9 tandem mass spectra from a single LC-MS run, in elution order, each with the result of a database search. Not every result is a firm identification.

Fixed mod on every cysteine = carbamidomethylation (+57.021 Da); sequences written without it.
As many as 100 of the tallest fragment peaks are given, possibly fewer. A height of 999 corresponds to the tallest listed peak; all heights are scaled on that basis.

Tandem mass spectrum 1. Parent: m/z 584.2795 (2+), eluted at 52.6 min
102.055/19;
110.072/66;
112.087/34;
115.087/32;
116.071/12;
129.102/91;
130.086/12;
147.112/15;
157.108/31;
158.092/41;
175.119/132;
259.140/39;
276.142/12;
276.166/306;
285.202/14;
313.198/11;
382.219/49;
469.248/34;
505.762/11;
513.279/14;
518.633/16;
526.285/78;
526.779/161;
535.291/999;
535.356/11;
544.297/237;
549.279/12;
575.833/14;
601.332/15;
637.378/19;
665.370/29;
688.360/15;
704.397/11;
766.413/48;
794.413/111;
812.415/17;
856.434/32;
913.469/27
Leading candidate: RGVS(ph)SPVETR 0.95
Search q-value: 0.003
Organism: Homo sapiens
Observed mass: 1166.544 Da
Fragment ions:
102.055,immonium E
112.087,immonium R-NH3
157.108,y1-H2O
158.092,y1-NH3
175.119,y1
259.140,y2-NH3
276.166,y2
285.202,a3
313.198,b3
382.219,b4-H3PO4
469.248,b5-H3PO4
535.291,p-H3PO4(2+)
601.332,y5
665.370,b7-H3PO4
688.360,y6
794.413,b8-H3PO4
913.469,y9-H3PO4

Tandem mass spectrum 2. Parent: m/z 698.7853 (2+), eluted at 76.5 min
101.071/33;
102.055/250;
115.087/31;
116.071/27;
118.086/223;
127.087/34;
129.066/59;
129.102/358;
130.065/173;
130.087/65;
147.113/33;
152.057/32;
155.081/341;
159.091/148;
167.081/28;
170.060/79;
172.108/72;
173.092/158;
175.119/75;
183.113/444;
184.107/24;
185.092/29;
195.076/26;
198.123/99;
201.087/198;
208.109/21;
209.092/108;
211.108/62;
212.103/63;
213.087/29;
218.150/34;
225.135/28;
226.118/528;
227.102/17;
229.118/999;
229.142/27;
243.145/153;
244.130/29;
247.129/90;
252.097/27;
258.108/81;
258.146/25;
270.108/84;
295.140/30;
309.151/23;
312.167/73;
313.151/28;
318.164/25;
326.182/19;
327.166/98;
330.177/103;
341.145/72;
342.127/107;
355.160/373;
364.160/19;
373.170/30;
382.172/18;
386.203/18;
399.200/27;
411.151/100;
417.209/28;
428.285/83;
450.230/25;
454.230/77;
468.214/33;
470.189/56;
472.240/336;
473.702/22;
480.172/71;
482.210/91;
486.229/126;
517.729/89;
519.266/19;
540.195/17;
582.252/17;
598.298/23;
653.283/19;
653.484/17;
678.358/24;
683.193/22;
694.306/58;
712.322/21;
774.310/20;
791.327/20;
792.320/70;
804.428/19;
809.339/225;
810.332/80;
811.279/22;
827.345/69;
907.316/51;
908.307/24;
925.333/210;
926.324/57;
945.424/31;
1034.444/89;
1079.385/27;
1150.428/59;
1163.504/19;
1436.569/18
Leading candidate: NKSSS(ph)PEDPGAEV 0.98
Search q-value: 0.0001
Organism: Homo sapiens
Observed mass: 1395.556 Da
Fragment ions:
102.055,immonium E
118.086,y1
225.135,b2-H2O
226.118,b2-NH3
229.118,y2-H2O
243.145,b2
247.129,y2
258.108,GAE internal
270.108,DPG internal
312.167,b3-H2O
313.151,b3-NH3
318.164,y3
330.177,b3
341.145,DPGA internal
342.127,PED internal
355.160,PGAE internal
399.200,b4-H2O
417.209,b4
454.230,y5-H2O
472.240,y5
486.229,b5-H3PO4
540.195,b10(2+)
712.322,b7-H3PO4
827.345,b8-H3PO4
907.316,b8-H2O
908.307,b8-NH3
925.333,b8
1079.385,b10
1150.428,b11

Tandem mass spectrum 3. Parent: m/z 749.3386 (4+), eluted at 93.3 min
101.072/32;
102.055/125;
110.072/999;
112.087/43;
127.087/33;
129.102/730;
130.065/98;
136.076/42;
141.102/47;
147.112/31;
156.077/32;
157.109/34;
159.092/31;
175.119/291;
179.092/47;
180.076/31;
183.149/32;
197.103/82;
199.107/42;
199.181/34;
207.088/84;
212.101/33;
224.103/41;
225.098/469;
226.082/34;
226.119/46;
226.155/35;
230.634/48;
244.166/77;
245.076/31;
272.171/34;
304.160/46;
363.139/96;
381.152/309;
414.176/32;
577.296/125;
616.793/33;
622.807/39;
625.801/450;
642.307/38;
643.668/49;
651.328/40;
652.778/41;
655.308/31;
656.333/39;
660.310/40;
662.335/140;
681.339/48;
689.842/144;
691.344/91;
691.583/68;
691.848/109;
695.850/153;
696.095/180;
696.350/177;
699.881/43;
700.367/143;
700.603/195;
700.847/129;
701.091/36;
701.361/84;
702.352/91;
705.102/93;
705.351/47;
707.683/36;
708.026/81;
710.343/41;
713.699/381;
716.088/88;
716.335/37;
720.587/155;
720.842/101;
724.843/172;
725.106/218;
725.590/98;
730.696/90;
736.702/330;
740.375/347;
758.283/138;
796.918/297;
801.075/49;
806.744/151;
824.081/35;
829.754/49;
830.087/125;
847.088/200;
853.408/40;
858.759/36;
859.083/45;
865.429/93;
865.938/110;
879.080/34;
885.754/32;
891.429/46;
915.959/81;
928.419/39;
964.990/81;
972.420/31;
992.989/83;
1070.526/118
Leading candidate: HSSS(ph)PLS(ph)PGGPTHLTKPTTTSSSERER 0.75; alternatively HSS(ph)SPLS(ph)PGGPTHLTKPTTTSSSERER 0.20
Organism: Homo sapiens
Observed mass: 2993.325 Da
Fragment ions (top candidate):
102.055,immonium E
110.072,immonium H
112.087,immonium R-NH3
157.109,y1-H2O
175.119,y1
197.103,y4(3+)
199.107,PT internal
207.088,b2-H2O
212.101,PGG internal
225.098,b2
226.119,y5(3+)
226.155,KP internal
230.634,y3(2+)
304.160,y2
381.152,b4-H3PO4
577.296,y15(3+)
616.793,y11-H2O(2+)
625.801,y11(2+)
652.778,b13-H3PO4(2+)
662.335,y18(3+)
681.339,y19(3+)
689.842,y12(2+)
713.699,y20(3+)
724.843,p-H3PO4(4+)
740.375,y13(2+)
758.283,b7-H3PO4
796.918,y14(2+)
865.429,y15(2+)
865.938,y15(2+) iso1
915.959,y16(2+)
992.989,y18(2+)

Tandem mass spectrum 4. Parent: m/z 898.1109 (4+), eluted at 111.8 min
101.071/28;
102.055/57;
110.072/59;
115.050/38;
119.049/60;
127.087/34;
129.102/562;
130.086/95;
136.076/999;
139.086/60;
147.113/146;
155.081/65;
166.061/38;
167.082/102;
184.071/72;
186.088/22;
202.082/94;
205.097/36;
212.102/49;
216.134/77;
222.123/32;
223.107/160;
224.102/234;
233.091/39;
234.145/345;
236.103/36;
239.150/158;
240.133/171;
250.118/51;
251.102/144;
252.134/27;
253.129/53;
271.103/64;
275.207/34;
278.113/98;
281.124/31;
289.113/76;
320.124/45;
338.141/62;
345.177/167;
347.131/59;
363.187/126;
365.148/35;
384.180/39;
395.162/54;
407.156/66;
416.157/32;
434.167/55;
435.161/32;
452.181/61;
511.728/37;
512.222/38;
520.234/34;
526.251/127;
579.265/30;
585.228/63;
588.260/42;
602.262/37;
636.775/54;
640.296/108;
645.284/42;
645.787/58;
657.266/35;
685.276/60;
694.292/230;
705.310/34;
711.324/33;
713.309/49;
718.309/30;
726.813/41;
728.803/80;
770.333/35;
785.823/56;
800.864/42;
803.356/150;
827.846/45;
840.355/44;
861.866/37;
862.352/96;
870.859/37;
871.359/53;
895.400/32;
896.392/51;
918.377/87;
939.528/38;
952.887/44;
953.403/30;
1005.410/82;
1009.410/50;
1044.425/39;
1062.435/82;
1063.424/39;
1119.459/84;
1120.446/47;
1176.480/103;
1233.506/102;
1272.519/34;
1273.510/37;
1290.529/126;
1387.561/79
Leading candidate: QKGYNHGQGS(ph)YSYSNSYNSPGGGGGSDYNYESK 0.50; alternatively QKGYNHGQGSYS(ph)YSNSYNSPGGGGGSDYNYESK 0.30; alternatively QKGYNHGQGSYSYSNSYNS(ph)PGGGGGSDYNYESK 0.15
Organism: Homo sapiens
Observed mass: 3588.414 Da
Fragment ions (top candidate):
101.071,a1
102.055,immonium E
110.072,immonium H
115.050,GG internal
127.087,PG-CO internal
129.102,y1-H2O
130.086,y1-NH3
136.076,immonium Y
147.113,y1
155.081,PG internal
184.071,SN-H2O internal
186.088,GQ internal
202.082,SN internal
212.102,PGG internal
216.134,y2-H2O
223.107,YS-CO internal
233.091,YS-H2O internal
234.145,y2
239.150,b2-H2O
240.133,b2-NH3
250.118,YN-CO internal
251.102,YS internal
271.103,SNS-H2O internal
278.113,YN internal
289.113,SNS internal
345.177,y3-H2O
363.187,y3
365.148,YSN internal
384.180,b7-H2O(2+)
407.156,NYE internal
452.181,SYSN internal
520.234,b10-H3PO4(2+)
526.251,y4
640.296,y5
645.284,b12-H3PO4(2+)
645.787,b12-H3PO4(2+) iso1
685.276,b12-H2O(2+)
694.292,y14(2+)
711.324,b6-NH3
726.813,b13-H3PO4(2+)
728.803,y15-H2O(2+)
770.333,b14-H3PO4(2+)
785.823,y16-H2O(2+)
803.356,y6
862.352,b25(3+)
870.859,b16-H3PO4(2+)
871.359,b16-H3PO4(2+) iso1
896.392,b8-NH3
918.377,y7
1005.410,y8
1009.410,b18-H3PO4(2+)
1044.425,y9-H2O
1062.435,y9
1119.459,y10
1176.480,y11
1233.506,y12
1272.519,y13-H2O
1273.510,y13-NH3
1290.529,y13
1387.561,b12

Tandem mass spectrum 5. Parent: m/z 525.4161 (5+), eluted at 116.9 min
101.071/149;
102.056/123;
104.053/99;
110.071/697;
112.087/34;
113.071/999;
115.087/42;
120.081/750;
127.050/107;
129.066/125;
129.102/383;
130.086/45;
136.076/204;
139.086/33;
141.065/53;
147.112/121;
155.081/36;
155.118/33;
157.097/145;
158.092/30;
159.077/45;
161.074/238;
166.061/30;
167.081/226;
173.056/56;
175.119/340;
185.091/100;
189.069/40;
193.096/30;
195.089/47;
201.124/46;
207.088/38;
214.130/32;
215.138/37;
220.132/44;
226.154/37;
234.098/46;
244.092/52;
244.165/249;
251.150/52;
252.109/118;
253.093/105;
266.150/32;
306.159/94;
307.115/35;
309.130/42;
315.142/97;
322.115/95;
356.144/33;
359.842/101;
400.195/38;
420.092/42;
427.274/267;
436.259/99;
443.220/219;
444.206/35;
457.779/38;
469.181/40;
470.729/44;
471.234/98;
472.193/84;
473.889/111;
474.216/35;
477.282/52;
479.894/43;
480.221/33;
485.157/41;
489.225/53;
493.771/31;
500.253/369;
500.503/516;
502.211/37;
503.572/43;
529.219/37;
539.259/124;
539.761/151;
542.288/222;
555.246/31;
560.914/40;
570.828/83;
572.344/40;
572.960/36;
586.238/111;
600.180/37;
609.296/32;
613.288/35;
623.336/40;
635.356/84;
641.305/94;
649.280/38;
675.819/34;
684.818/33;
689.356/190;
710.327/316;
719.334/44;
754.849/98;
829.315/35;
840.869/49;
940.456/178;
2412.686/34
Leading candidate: GMGGHGYGGAGDASS(ph)GFHGGHFVHMR 0.50; alternatively GMGGHGYGGAGDAS(ph)SGFHGGHFVHMR 0.50
Organism: Homo sapiens
Observed mass: 2622.044 Da
Fragment ions (top candidate):
104.053,immonium M
110.071,immonium H
112.087,immonium R-NH3
120.081,immonium F
136.076,immonium Y
158.092,y1-NH3
161.074,a2
175.119,y1
189.069,b2
244.092,AGD internal
252.109,GGH internal
306.159,y2
309.130,GGHG internal
359.842,y9(3+)
443.220,y3
470.729,y8(2+)
539.259,y9(2+)
539.761,y9(2+) iso1
542.288,y4
641.305,y11(2+)
675.819,y12-H3PO4(2+)
689.356,y5
719.334,y13-H3PO4(2+)
754.849,y14-H3PO4(2+)
840.869,y16-H3PO4(2+)
940.456,y8

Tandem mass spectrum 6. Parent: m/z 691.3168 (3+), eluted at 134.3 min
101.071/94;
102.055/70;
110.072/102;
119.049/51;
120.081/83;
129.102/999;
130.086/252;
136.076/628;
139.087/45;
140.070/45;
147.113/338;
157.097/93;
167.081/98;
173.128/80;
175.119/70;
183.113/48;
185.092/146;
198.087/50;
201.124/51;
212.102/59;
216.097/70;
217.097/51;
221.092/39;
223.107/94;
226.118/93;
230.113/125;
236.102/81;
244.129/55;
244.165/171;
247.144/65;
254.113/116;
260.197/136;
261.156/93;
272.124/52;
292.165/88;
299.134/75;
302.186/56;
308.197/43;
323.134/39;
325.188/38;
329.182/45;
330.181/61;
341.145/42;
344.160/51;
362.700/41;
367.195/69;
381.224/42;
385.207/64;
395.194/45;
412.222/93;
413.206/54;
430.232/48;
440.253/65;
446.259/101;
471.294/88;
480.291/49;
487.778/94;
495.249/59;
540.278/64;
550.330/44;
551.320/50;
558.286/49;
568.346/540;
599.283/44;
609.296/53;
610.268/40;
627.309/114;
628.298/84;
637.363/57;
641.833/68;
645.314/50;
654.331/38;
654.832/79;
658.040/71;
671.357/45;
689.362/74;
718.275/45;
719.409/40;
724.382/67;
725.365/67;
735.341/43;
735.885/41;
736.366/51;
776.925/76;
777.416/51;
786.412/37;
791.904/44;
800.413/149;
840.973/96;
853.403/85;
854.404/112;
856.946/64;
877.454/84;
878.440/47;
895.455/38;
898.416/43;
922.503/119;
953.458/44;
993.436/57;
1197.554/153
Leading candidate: QTSIQSPSSYGNSS(ph)PPLNK 0.98
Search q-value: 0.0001
Organism: Homo sapiens
Observed mass: 2070.929 Da
Fragment ions:
101.071,a1
129.102,y1-H2O
130.086,y1-NH3
136.076,immonium Y
147.113,y1
212.102,b2-H2O
230.113,b2
244.129,y2-NH3
254.113,SPS-H2O internal
261.156,y2
272.124,SPS internal
299.134,b3-H2O
308.197,PPL internal
325.188,PLN internal
329.182,SIQ internal
362.700,y7-H3PO4(2+)
412.222,b4-H2O
413.206,b4-NH3
430.232,b4
471.294,y4
540.278,b5-H2O
551.320,y5-NH3
558.286,b5
568.346,y5
627.309,b6-H2O
628.298,b6-NH3
637.363,y6-H3PO4
645.314,b6
735.341,y6
895.455,y9-H3PO4
898.416,b9-H2O
993.436,y9

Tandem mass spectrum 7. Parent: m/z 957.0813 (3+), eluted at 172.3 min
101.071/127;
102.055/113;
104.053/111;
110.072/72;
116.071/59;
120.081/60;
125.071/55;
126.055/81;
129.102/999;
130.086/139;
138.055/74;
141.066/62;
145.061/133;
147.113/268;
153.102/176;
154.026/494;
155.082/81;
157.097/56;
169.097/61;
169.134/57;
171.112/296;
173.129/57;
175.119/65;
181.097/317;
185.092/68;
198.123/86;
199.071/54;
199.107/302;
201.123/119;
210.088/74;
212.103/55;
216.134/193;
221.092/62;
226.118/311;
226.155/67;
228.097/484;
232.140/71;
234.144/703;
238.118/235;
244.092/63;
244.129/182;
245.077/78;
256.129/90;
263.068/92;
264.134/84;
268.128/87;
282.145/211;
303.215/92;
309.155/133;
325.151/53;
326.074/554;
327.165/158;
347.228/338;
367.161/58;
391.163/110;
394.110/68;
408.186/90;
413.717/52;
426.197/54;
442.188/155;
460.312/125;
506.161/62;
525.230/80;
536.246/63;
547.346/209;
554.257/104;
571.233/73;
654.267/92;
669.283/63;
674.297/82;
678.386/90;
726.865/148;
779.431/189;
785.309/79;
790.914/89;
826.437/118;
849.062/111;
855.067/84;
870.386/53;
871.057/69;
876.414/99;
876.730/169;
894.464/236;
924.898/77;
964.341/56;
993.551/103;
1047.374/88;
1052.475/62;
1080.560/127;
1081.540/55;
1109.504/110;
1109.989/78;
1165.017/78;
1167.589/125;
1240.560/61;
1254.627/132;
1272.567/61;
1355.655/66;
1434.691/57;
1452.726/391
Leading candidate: SGT(ph)PTQDEM(ox)MDKPTSSSVDTMSLLSK 0.50; alternatively SGT(ph)PTQDEMM(ox)DKPTSSSVDTMSLLSK 0.45
Organism: Homo sapiens
Observed mass: 2868.222 Da
Fragment ions (top candidate):
101.071,immonium Q
102.055,immonium E
104.053,immonium M
129.102,y1-H2O
130.086,y1-NH3
145.061,b2
147.113,y1
216.134,y2-H2O
228.097,b3-H3PO4
234.144,y2
309.155,PTQ-H2O internal
325.151,b4-H3PO4
326.074,b3
327.165,PTQ internal
347.228,y3
394.110,M(ox)MD internal
426.197,b5-H3PO4
460.312,y4
506.161,b5-H2O
547.346,y5
554.257,b6-H3PO4
571.233,PTQDE internal
669.283,b7-H3PO4
678.386,y6
726.865,y14(2+)
779.431,y7
790.914,y15(2+)
894.464,y8
1080.560,y10
1109.504,y20(2+)
1165.017,y21-NH3(2+)
1167.589,y11
1254.627,y12
1272.567,y23(2+)
1452.726,y14

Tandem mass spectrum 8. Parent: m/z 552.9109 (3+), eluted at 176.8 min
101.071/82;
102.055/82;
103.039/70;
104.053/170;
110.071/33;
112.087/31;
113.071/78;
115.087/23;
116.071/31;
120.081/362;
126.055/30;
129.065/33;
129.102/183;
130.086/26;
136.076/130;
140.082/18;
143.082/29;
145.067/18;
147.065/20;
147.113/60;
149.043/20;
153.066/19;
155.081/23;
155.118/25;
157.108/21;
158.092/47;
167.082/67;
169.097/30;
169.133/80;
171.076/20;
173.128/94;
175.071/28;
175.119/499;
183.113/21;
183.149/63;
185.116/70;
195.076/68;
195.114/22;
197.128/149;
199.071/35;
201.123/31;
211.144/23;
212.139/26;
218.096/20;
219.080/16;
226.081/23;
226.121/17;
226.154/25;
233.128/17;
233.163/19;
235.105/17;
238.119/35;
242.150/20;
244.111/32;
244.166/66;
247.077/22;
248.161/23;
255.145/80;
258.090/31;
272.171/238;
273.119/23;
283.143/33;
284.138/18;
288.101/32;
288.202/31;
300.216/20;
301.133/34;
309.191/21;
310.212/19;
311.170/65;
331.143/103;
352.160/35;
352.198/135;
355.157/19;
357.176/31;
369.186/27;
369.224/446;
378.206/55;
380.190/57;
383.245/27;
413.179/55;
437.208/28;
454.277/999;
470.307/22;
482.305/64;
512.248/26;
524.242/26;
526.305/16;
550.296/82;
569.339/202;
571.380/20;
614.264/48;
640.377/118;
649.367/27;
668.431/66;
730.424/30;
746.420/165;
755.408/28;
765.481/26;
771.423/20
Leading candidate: SSS(ph)LQGMDMASLPPR 0.85; alternatively SS(ph)SLQGMDMASLPPR 0.05; alternatively S(ph)SSLQGMDMASLPPR 0.05
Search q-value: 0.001
Organism: Homo sapiens
Observed mass: 1655.711 Da
Fragment ions (top candidate):
101.071,immonium Q
104.053,immonium M
112.087,immonium R-NH3
157.108,y1-H2O
158.092,y1-NH3
175.071,b2
175.119,y1
185.116,y3(2+)
255.145,y2-NH3
272.171,y2
352.198,y3-NH3
357.176,b4-H3PO4
369.224,y3
482.305,y4
569.339,y5
640.377,y6
771.423,y7

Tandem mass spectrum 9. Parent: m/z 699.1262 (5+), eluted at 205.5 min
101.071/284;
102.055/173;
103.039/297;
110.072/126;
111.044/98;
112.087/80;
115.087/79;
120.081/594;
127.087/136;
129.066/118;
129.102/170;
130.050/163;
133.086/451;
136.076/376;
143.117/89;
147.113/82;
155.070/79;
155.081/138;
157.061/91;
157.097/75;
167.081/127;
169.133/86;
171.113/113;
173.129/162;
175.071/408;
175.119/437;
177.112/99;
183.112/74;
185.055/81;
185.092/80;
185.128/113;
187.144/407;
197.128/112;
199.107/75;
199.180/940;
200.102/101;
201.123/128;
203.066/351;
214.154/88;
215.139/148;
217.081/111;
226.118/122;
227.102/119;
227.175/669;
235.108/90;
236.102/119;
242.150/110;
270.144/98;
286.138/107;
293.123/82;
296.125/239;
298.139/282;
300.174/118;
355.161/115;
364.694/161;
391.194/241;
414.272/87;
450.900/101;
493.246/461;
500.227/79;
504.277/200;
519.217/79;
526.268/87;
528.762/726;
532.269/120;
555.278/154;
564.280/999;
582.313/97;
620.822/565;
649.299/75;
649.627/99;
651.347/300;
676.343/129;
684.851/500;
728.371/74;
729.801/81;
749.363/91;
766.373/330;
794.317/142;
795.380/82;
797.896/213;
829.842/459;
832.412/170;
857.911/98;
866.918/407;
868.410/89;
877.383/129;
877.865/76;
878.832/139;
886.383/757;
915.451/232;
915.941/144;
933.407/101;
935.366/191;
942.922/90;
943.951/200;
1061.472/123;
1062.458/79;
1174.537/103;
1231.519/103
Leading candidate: DSLGDFIEHYAQLGPSS(ph)PEQLAAGAEEGGGPRR 0.85; alternatively something unlisted 0.15
Organism: Homo sapiens
Observed mass: 3490.595 Da
Fragment ions:
101.071,immonium Q
102.055,immonium E
110.072,immonium H
112.087,immonium R-NH3
120.081,immonium F
136.076,immonium Y
175.071,a2
175.119,y1
185.055,b2-H2O
200.102,AAG internal
203.066,b2
286.138,LGD internal
298.139,b3-H2O
300.174,y6(2+)
355.161,b4-H2O
364.694,y7(2+)
493.246,y10(2+)
500.227,HYAQ internal
528.762,y11(2+)
532.269,y16(3+)
555.278,y12-H2O(2+)
564.280,y12(2+)
582.313,y6-NH3
620.822,y13(2+)
649.299,y19(3+)
676.343,y14-NH3(2+)
684.851,y14(2+)
728.371,y7
749.363,y15(2+)
797.896,y16(2+)
832.412,y17-H3PO4(2+)
877.383,b8
1062.458,b19(2+)

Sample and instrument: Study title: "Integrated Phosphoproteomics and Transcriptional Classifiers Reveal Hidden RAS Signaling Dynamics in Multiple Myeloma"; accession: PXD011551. Biological source: Homo sapiens. The sample: health: multiple myeloma; strain: AMO-1; extract: phosphopeptide enrichment (Fe3+-IMAC). The proteins had been digested by trypsin. Which instrument and fragmentation? Q Exactive Plus and HCD.